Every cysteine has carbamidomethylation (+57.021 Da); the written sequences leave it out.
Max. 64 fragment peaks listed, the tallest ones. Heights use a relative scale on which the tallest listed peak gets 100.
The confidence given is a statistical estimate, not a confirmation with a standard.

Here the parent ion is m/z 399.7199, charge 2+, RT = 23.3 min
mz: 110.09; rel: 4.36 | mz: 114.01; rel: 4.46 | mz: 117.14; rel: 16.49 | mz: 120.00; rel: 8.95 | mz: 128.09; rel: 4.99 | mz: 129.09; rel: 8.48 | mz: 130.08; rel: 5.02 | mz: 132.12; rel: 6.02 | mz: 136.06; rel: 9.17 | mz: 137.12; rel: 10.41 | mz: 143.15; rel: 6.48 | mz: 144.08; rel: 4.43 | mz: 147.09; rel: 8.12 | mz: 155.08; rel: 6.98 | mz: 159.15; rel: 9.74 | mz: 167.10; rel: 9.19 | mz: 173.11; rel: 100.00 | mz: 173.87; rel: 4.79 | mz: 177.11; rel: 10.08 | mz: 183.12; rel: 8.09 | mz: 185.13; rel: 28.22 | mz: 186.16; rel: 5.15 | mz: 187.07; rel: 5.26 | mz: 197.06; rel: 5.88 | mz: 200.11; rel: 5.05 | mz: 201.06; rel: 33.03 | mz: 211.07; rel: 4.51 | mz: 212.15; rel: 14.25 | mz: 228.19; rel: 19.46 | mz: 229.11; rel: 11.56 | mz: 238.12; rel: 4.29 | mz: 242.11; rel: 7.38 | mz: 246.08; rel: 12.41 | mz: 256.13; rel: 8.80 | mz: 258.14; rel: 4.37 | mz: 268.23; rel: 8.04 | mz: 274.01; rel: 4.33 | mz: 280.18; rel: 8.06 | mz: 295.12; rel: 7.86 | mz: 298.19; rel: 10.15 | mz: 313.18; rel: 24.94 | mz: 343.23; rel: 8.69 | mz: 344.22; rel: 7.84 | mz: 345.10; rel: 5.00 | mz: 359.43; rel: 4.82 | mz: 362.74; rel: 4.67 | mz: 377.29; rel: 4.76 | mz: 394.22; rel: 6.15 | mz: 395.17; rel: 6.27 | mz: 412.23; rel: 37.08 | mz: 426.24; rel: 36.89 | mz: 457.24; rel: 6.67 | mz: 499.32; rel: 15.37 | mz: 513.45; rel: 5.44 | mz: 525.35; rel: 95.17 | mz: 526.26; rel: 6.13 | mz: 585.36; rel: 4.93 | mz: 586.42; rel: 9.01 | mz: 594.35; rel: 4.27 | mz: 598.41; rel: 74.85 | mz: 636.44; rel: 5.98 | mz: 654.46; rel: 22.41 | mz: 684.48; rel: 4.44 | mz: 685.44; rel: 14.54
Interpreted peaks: 167.10 = y1-H2O; 173.11 = a2; 183.12 = b2-H2O; 185.13 = y1; 201.06 = b2; 238.12 = y2-H2O; 256.13 = y2; 258.14 = b3; 295.12 = y3-H2O; 313.18 = y3; 426.24 = y4; 525.35 = b6-H2O; 526.26 = b6-H2O isotope; 598.41 = y6
Peptide call: SIGDLGAR[Label:13C(6)15N(4)] (near certain)
Mods: a heavy SILAC label on R8
Formula: C26[13C]6H57N7[15N]4O12
Theoretical neutral mass: 797.4271 Da
Bond coverage: 6 of 7
From protein: Methylthioribose-1-phosphate isomerase (MRI1, Q9BV20)
Measured neutral mass: 797.425 Da

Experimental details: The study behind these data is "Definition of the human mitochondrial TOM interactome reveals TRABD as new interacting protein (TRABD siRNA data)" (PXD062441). Material from Homo sapiens was analysed. Proteolysis: trypsin. Fragmentation was carried out by HCD, with Orbitrap Ascend as the instrument. Fragment masses are of low resolution, good to about 0.5 m/z.